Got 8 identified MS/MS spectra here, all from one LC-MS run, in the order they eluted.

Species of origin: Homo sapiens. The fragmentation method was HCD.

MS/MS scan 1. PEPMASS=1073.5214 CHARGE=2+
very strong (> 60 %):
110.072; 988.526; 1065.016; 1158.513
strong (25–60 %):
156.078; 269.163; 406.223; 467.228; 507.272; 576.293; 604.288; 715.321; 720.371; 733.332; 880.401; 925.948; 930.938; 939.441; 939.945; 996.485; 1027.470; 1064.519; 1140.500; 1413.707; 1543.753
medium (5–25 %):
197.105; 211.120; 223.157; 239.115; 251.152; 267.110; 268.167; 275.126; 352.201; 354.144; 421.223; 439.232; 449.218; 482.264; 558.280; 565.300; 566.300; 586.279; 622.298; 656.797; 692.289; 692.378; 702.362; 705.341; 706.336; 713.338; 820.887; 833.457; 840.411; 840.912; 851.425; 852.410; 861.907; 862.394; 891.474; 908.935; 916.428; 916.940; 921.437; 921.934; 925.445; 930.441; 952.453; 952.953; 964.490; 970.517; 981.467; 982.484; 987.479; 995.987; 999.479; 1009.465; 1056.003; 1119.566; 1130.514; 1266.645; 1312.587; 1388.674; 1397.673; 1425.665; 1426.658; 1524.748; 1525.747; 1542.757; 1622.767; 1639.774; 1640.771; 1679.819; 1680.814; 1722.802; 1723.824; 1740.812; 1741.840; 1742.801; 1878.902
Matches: {"ELSHHEFFMPGLVDTHIH": "very high, 99%"}
Modifications: none; Formula: C98H140N26O27S; Stretches of unproven order: E1-L2
Fragment matches: immonium H 110.072, y1 156.078, TH-CO internal 211.120, TH internal 239.115, y2-H2O 251.152, HE internal 267.110, PGL internal 268.167, y2 269.163, HH internal 275.126, THI internal 352.201, DTH internal 354.144, y3 406.223, a4 439.232, b4-H2O 449.218, b4 467.228, PGLVD internal 482.264, y4 507.272, a5 576.293, b5-H2O 586.279, b5 604.288, y5 622.298, b11++ 656.797, a6 705.341, b12++ 713.338, b6-H2O 715.321, b6 733.332, y14++ 840.411, y14++ iso1 840.912, a7 852.410, b15-H2O++ 861.907, b7-H2O 862.394, b7 880.401, y8 891.474, y15++ 908.935, b16-H2O++ 930.441, b16-H2O++ iso1 930.938, b16++ 939.441, b16++ iso1 939.945, y16++ 952.453, y16++ iso1 952.953, y9-H2O 970.517, y9 988.526, b17++ 995.987, b17++ iso1 996.485, a8 999.479, b8-H2O 1009.465, b8 1027.470, precursor-H2O++ 1064.519, precursor-NH3++ 1065.016, y10 1119.566, a9 1130.514, b9-H2O 1140.500, b9 1158.513, y11 1266.645, b11 1312.587, a12 1397.673, y12 1413.707, b12 1425.665, b12 iso1 1426.658, b13 1524.748, b13 iso1 1525.747, y13 1542.757, y13 iso1 1543.753, b14 1639.774, b14 iso1 1640.771, y14 1679.819, y14 iso1 1680.814, b15-H2O 1722.802, b15 1740.812

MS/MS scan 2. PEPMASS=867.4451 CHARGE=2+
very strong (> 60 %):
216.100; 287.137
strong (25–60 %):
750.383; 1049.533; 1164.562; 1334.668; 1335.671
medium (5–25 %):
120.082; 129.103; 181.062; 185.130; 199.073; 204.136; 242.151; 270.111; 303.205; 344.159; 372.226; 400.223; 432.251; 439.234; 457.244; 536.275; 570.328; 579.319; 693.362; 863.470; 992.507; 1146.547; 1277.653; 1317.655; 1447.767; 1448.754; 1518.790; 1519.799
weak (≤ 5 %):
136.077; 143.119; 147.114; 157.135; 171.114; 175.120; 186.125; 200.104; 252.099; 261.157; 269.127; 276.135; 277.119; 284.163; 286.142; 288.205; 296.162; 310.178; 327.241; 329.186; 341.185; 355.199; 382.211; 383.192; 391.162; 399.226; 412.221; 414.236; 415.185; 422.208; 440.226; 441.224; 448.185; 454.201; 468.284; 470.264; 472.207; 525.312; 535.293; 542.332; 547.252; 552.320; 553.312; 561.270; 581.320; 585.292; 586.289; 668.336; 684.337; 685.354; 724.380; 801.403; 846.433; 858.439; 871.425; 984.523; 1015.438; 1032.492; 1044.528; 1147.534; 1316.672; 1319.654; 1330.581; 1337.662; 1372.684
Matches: {"SQALGLDGEIGNFEVGK": "very high, 99%"}
Modifications: none; Formula: C75H120N20O27; Stretches of unproven order: S1-Q2
Fragment matches: immonium F 120.082, y1-H2O 129.103, LG-CO internal 143.119, y1 147.114, AL-CO internal 157.135, LG internal 171.114, AL internal 185.130, y2-H2O 186.125, b2-NH3 199.073, QA internal 200.104, y2 204.136, b2 216.100, ALG internal 242.151, b3-H2O 269.127, b3-NH3 270.111, FE internal 277.119, GLD internal 286.142, b3 287.137, y3 303.205, a4 372.226, b4-H2O 382.211, b4-NH3 383.192, NFE internal 391.162, LGLD internal 399.226, b4 400.223, y4-H2O 414.236, LDGE internal 415.185, y4 432.251, b5-H2O 439.234, GNFE internal 448.185, b5 457.244, a6 542.332, b6-H2O 552.320, b6 570.328, y5 579.319, b7-NH3 668.336, b7 685.354, y6 693.362, y14++ 724.380, y7 750.383, precursor-H2O++ 858.439, y8 863.470, b9 871.425, y9 992.507, y10 1049.533, y11-H2O 1146.547, y11-NH3 1147.534, y11 1164.562, y12 1277.653, y13 1334.668, y13 iso1 1335.671, y15 1518.790

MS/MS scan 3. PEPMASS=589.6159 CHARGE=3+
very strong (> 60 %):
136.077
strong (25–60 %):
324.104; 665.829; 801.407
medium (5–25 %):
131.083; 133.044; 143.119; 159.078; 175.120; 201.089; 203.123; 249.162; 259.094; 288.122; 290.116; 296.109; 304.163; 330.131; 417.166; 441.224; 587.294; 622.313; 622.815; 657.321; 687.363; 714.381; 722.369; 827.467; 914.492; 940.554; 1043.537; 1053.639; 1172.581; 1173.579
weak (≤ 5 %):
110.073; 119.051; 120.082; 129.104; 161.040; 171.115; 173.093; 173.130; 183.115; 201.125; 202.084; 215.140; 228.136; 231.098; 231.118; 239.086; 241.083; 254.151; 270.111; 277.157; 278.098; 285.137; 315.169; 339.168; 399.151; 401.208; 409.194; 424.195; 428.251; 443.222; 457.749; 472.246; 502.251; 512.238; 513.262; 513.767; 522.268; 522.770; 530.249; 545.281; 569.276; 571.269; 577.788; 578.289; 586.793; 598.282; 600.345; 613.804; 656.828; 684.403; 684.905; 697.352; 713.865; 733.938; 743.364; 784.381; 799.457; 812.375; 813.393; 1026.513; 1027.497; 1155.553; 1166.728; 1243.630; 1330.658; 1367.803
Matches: {"C(cam)YLSAEELNVFHER": "very high, 99%"}
Modifications: carbamidomethylation on C1; Formula: C77H115N21O25S; Stretches of unproven order: C1-Y2, V10-F11
Fragment matches: immonium H 110.073, immonium F 120.082, SA-CO internal 131.083, a1 133.044, immonium Y 136.077, SA internal 159.078, AE-CO internal 173.093, LS-CO internal 173.130, y1 175.120, LS-H2O internal 183.115, AE internal 201.089, LS internal 201.125, LN internal 228.136, EE-CO internal 231.098, EE-H2O internal 241.083, YL-CO internal 249.162, EE internal 259.094, SAE-H2O internal 270.111, YL internal 277.157, FH internal 285.137, SAE internal 288.122, a2 296.109, y2 304.163, b2 324.104, AEE internal 330.131, y6++ 401.208, a3 409.194, SAEE internal 417.166, y3-NH3 424.195, y3 441.224, y7++ 457.749, y8-H2O++ 513.262, y8++ 522.268, y8++ iso1 522.770, y4-NH3 571.269, y9-H2O++ 577.788, y9-H2O++ iso1 578.289, y9++ 586.793, y10-NH3++ 613.804, y10++ 622.313, y10++ iso1 622.815, y11-H2O++ 656.828, y11-NH3++ 657.321, y11++ 665.829, y5 687.363, y12++ 722.369, y6-NH3 784.381, y6 801.407, y7 914.492, y8-NH3 1026.513, y8 1043.537, y9-NH3 1155.553, y9 1172.581, y9 iso1 1173.579, y11 1330.658

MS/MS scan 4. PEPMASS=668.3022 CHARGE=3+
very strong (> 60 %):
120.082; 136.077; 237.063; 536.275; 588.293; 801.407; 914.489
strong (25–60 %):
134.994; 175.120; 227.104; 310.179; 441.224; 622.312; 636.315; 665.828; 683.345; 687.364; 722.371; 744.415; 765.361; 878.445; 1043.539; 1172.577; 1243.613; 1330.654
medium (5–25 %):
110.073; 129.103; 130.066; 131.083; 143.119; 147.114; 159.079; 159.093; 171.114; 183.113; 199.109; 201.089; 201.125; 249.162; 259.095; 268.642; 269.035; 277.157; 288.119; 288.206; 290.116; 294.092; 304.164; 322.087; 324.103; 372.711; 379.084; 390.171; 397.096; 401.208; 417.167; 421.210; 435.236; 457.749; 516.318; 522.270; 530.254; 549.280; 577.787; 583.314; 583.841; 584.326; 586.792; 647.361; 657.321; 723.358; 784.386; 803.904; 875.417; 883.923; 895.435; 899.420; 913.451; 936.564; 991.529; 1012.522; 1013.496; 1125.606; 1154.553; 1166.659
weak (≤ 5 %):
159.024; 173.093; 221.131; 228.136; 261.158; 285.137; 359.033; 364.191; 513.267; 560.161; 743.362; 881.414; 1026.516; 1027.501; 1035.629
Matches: {"(ac)-HGC(cam)YLSAEELNVFHER": "high, 90%"}
Modifications: acetylation on the N-terminus and carbamidomethylation on C3; Formula: C87H127N25O28S; Stretches of unproven order: H1-G2
Fragment matches: immonium H 110.073, immonium F 120.082, SA-CO internal 131.083, immonium Y 136.077, SA internal 159.079, AE-CO internal 173.093, y1 175.120, LS-H2O internal 183.113, AE internal 201.089, LS internal 201.125, LN internal 228.136, YL-CO internal 249.162, EE internal 259.095, YL internal 277.157, FH internal 285.137, SAE internal 288.119, y2 304.164, C(cam)Y internal 324.103, YLS internal 364.191, y6++ 401.208, SAEE internal 417.167, y3 441.224, y7++ 457.749, y8-H2O++ 513.267, y8++ 522.270, y9-H2O++ 577.787, y9++ 586.792, y4 588.293, y10++ 622.312, y11-NH3++ 657.321, y11++ 665.828, y5 687.364, y12++ 722.371, y6-NH3 784.386, y6 801.407, y13++ 803.904, y14++ 883.923, y7 914.489, y8-NH3 1026.516, y8 1043.539, y9 1172.577, y10 1243.613, y11 1330.654

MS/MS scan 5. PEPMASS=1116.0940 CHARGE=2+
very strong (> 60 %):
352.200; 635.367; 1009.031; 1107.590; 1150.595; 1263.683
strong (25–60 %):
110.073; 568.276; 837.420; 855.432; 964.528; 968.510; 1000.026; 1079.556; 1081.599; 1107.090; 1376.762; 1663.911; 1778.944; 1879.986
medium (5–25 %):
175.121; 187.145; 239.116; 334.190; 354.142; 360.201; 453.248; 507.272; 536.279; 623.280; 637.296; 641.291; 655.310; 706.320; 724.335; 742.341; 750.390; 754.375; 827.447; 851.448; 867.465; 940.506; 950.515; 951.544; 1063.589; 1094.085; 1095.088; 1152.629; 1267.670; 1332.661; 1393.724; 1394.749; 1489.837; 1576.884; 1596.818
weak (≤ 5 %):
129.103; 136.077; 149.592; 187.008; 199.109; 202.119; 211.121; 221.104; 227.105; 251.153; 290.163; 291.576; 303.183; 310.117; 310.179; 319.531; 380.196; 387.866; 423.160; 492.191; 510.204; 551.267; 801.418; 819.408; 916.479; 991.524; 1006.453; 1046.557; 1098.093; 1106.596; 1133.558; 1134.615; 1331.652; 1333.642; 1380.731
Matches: {"TIHTDSSLLLADITDKFGQR": "very high, 99%"}
Modifications: none; Formula: C97H159N27O33; Stretches of unproven order: T1-I2
Fragment matches: immonium H 110.073, y1 175.121, a2 187.145, HT-CO internal 211.121, HT-H2O internal 221.104, HT internal 239.116, IH internal 251.153, y2 303.183, b3-H2O 334.190, b3 352.200, HTD internal 354.142, y3 360.201, b4 453.248, y4 507.272, b5 568.276, y5 635.367, b6-H2O 637.296, b6 655.310, b7-H2O 724.335, b7 742.341, y6 750.390, b8-H2O 837.420, y7 851.448, b8 855.432, y17++ 940.506, y8 964.528, b9 968.510, y18-H2O++ 1000.026, y18++ 1009.031, b10-H2O 1063.589, y9 1079.556, b10 1081.599, precursor-H2O++ 1107.090, precursor-NH3++ 1107.590, y10-NH3 1133.558, b11-H2O 1134.615, y10 1150.595, b11 1152.629, y11 1263.683, b12 1267.670, y12 1376.762, b13 1380.731, y13 1489.837, y14 1576.884, b15 1596.818, y15 1663.911, y16 1778.944, y17 1879.986

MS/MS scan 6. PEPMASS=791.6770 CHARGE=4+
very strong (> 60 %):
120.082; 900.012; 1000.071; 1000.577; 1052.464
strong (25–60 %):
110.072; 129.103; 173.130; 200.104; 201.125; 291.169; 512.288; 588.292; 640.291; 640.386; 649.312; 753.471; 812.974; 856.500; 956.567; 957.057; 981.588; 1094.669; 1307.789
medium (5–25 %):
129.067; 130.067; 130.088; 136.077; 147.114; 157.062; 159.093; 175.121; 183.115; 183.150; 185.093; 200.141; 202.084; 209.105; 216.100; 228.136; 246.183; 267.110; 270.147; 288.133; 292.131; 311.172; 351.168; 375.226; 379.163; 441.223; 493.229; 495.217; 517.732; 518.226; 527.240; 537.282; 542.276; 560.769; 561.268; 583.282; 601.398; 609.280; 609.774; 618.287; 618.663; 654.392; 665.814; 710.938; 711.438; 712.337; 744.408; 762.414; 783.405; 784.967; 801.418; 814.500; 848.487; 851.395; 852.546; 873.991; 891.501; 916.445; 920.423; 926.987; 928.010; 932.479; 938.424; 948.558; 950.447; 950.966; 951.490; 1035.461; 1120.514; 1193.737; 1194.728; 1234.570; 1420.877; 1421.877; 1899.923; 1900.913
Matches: {"ASIAHC(cam)PNSNLSLSSGFLNVLEVLKHEVK": "very high, 99%"}
Modifications: carbamidomethylation on C6; Formula: C139H227N39O43S; Stretches of unproven order: A1-C6, P7-N8, G16-F17
Fragment matches: immonium H 110.072, immonium F 120.082, y1-H2O 129.103, y1-NH3 130.088, y1 147.114, SI-CO internal 173.130, SI-H2O internal 183.115, NL-CO internal 200.141, SI internal 201.125, NS internal 202.084, AH internal 209.105, NL internal 228.136, y2 246.183, HE internal 267.110, SGF internal 292.131, y3 375.226, SSGF internal 379.163, y4 512.288, b10-H2O++ 517.732, b10-NH3++ 518.226, b11++ 583.282, b12-NH3++ 618.287, b6 640.291, y5 640.386, y11++ 654.392, y12++ 710.938, y12++ iso1 711.438, y6 753.471, y14++ 812.974, b8 851.395, y7 852.546, y15++ 856.500, y16-NH3++ 891.501, y16++ 900.012, b9-H2O 920.423, b9 938.424, y17++ 956.567, y8 981.588, y18++ 1000.071, y18++ iso1 1000.577, b10-NH3 1035.461, b10 1052.464, y9 1094.669, y10 1193.737, b12-H2O 1234.570, y11 1307.789, y12 1420.877, y12 iso1 1421.877

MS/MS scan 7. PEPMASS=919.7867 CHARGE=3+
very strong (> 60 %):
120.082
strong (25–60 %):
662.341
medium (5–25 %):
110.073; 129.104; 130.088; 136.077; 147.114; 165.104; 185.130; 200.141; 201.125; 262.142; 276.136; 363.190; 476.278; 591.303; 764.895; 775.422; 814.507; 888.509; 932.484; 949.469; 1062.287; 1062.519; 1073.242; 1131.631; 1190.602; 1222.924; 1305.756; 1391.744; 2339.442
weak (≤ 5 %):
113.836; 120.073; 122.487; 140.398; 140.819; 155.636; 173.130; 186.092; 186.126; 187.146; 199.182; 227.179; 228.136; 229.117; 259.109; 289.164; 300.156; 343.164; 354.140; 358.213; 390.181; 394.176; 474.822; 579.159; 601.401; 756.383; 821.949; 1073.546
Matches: {"(ac)-GTTTAC(cam)YFATIHTDSSLLLADITDK": "high, 90%"}
Modifications: acetylation on the N-terminus and carbamidomethylation on C6; Formula: C120H189N29O43S; Stretches of unproven order: G1-I11, T13-L17
Fragment matches: immonium H 110.073, immonium F 120.082, y1-H2O 129.104, y1-NH3 130.088, immonium Y 136.077, y1 147.114, SL-CO internal 173.130, LA internal 185.130, LL-CO internal 199.182, SL internal 201.125, LL internal 227.179, y2 262.142, LAD internal 300.156, y3 363.190, y4 476.278, y5 591.303, y6 662.341, y14-NH3++ 756.383, y14++ 764.895, y7 775.422, y8 888.509, y13 1391.744

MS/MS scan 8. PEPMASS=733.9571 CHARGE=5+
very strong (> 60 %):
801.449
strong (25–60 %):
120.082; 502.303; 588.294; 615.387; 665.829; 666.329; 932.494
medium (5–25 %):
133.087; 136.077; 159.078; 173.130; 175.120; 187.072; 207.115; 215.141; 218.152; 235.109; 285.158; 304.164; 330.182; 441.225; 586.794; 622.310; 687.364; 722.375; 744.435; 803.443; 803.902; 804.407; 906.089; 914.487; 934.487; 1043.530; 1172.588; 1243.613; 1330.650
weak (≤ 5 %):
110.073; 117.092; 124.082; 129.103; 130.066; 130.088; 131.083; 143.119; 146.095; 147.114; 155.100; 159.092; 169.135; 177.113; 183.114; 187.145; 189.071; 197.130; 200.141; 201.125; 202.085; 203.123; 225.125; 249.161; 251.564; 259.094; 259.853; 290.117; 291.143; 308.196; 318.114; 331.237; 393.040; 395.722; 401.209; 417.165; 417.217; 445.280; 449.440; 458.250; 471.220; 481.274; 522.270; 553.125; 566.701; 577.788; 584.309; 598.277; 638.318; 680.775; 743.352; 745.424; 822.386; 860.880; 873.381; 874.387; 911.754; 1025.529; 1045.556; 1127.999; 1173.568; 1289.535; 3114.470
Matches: {"VYDKNNLLTNKTVMAHGC(cam)YLSAEELNVFHER": "high, 90%"}
Modifications: carbamidomethylation on C18; Formula: C160H249N45O50S2; Stretches of unproven order: V1-C18
Fragment matches: immonium H 110.073, immonium F 120.082, immonium Y 136.077, y1 175.120, y2 304.164, y6++ 401.209, SAEE internal 417.165, y3 441.225, y8++ 522.270, y9-H2O++ 577.788, y9++ 586.794, y4 588.294, y10++ 622.310, y11++ 665.829, y11++ iso1 666.329, y5 687.364, y12++ 722.375, y13++ 803.902, y13++ iso1 804.407, y7 914.487, y8-H2O 1025.529, y8 1043.530, y9 1172.588, y10 1243.613, y11 1330.650